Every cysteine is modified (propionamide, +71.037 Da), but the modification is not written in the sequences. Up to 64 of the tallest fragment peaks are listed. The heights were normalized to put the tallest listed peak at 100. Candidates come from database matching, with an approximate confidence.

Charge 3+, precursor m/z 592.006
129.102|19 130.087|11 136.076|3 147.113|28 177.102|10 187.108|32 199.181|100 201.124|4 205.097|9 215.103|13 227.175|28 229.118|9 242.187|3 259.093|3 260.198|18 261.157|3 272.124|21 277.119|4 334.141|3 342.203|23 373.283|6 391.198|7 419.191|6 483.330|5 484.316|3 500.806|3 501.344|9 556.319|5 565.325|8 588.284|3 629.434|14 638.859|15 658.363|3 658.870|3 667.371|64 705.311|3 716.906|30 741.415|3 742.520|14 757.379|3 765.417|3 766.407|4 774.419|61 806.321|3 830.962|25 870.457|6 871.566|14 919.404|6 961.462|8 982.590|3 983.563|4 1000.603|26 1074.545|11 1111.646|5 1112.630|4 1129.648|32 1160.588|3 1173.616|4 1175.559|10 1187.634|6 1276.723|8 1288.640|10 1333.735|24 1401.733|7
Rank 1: ILDVGFEEELKQIIK - firm, 99%
Modifications: none; Molecular formula: C82H136N18O25; Monoisotopic mass: 1772.9924 Da; Explained intensity: 88%; Cleavages seen: 14 of 14; Protein: ATP-dependent RNA helicase DDX18 (DDX18, Q9NVP1); Observed mass: 1772.996 Da; Residues the ladder does not order: none
Marked peaks:
129.102|19 [y1-H2O] 130.087|11 [y1-NH3] 136.076|3 [unassigned] 147.113|28 [y1] 177.102|10 [int. GF-CO] 187.108|32 [int. DV-CO] 199.181|100 [a2] 201.124|4 [int. LD-CO] 205.097|9 [int. GF] 215.103|13 [int. DV] 227.175|28 [b2] 229.118|9 [int. LD] 242.187|3 [y2-H2O] 259.093|3 [int. EE] 260.198|18 [y2] 261.157|3 [unassigned] 272.124|21 [int. DVG] 277.119|4 [int. FE] 334.141|3 [int. GFE] 342.203|23 [b3] 373.283|6 [y3] 391.198|7 [unassigned] 419.191|6 [int. DVGF] 483.330|5 [y4-H2O] 484.316|3 [y4-NH3] 500.806|3 [y8^2] 501.344|9 [y4] 556.319|5 [y9-H2O^2] 565.325|8 [y9^2] 588.284|3 [unassigned] 629.434|14 [y5] 638.859|15 [y10^2] 658.363|3 [y11-H2O^2] 658.870|3 [y11-H2O^2 13C] 667.371|64 [y11^2] 705.311|3 [unassigned] 716.906|30 [y12^2] 741.415|3 [unassigned] 742.520|14 [y6] 757.379|3 [unassigned] 765.417|3 [y13-H2O^2] 766.407|4 [unassigned] 774.419|61 [y13^2] 806.321|3 [unassigned] 830.962|25 [y14^2] 870.457|6 [unassigned] 871.566|14 [y7] 919.404|6 [unassigned] 961.462|8 [unassigned] 982.590|3 [y8-H2O] 983.563|4 [unassigned] 1000.603|26 [y8] 1074.545|11 [unassigned] 1111.646|5 [y9-H2O] 1112.630|4 [y9-NH3] 1129.648|32 [y9] 1160.588|3 [unassigned] 1173.616|4 [unassigned] 1175.559|10 [unassigned] 1187.634|6 [unassigned] 1276.723|8 [y10] 1288.640|10 [unassigned] 1333.735|24 [y11] 1401.733|7 [b12]

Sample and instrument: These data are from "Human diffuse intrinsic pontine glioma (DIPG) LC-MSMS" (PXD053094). This one is from Homo sapiens. The sample: material: anti-Flag immunoprecipitate from whole-cell lysate; extract: Flag affinity pull-down, SDS-PAGE gel bands. Digestion enzyme: trypsin. Measured on Q Exactive HF (HCD).